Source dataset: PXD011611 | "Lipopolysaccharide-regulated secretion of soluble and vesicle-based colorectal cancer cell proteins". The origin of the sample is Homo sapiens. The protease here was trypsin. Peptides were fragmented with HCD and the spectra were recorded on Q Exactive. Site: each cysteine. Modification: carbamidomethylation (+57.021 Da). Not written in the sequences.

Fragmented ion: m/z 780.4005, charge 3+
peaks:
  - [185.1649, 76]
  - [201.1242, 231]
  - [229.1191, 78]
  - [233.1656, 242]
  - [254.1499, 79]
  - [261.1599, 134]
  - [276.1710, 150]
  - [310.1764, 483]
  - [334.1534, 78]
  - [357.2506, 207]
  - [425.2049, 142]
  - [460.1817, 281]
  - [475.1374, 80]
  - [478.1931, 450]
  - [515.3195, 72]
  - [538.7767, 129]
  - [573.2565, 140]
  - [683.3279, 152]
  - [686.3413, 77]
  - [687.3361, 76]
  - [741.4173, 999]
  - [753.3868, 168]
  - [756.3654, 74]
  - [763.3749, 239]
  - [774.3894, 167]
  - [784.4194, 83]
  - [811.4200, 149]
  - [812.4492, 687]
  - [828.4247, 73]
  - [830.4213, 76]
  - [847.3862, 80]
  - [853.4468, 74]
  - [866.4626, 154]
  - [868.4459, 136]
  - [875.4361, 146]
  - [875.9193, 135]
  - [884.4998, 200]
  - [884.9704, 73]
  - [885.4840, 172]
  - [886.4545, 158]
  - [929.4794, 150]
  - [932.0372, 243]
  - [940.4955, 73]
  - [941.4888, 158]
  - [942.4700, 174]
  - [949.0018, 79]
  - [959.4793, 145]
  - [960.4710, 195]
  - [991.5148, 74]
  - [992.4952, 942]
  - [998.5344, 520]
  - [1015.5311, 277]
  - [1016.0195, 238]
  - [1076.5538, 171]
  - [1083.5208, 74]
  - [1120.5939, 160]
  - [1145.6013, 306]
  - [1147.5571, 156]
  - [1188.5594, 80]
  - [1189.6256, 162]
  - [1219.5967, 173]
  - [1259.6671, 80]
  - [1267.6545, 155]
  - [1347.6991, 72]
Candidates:
1. S(+27.99)AEKEISLWFKPEELVDYK [30%]
2. (+27.99)-SAEKEISLWFKPEELVDYK [5%]
3. other [65%]
The site of the modification is ambiguous.
Assignments (best match): 310.1764 [y2]; 425.2049 [y3]; 573.2565 [b5]; 683.3279 [PEELVD internal]; 686.3413 [b6]; 774.3894 [parent-H2O+++]; 868.4459 [b8-H2O]; 886.4545 [b8]; 949.0018 [b16-H2O++]; 992.4952 [y8]; 1120.5939 [y9]; 1219.5967 [b10]; 1267.6545 [y10]; 1347.6991 [b11]